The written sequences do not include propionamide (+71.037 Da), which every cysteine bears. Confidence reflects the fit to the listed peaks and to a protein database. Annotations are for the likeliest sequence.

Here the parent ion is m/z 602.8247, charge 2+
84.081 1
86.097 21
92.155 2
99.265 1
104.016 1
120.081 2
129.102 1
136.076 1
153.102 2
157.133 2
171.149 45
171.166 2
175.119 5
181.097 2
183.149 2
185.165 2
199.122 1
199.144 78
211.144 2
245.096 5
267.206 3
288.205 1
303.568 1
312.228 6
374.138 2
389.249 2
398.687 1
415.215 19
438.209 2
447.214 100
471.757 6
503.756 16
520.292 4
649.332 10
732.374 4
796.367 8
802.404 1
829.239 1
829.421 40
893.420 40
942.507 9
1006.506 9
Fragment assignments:
y1 +R: 175.119
y2 +I: 288.205
y3 +T: 389.249
y4 +M: 520.292
y5 +E: 649.332
y6 +M[Oxidation]: 796.367
y6++: 398.687
y7 +P: 893.420
y7++: 447.214
y8 +L: 1006.506
y8++: 503.756
b2 +VV: 199.144
b3 +L: 312.228
y6-CH4SO: 732.374
y7-CH4SO: 829.421
y7-CH4SO++: 415.215
y7-H2O++: 438.209
y8-CH4SO: 942.507
y8-CH4SO++: 471.757
a2: 171.149
internal LP-CO: 183.149
internal LP: 211.144
internal PM[Oxidation]: 245.096
internal PM[Oxidation]E: 374.138
immonium L/I: 86.097
Hits:
- VVLPM[Oxidation]EMTIR (0.99)
Mods: oxidation on M5
Molecular formula: C52H93N13O15S2
Error: -0.6 ppm
Explained intensity: 94%
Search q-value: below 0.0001
Precursor neutral mass: 1203.635 Da

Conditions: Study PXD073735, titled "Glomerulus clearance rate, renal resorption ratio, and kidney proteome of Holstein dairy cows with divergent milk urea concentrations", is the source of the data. The biological source of the sample is Bos taurus. Experimental condition: strain: German Holstein; material: kidney cortex and medulla; medium: total mixed ration, 15% crude protein. Enzymatic digestion was performed using trypsin. The instrument in this experiment was Q Exactive HF.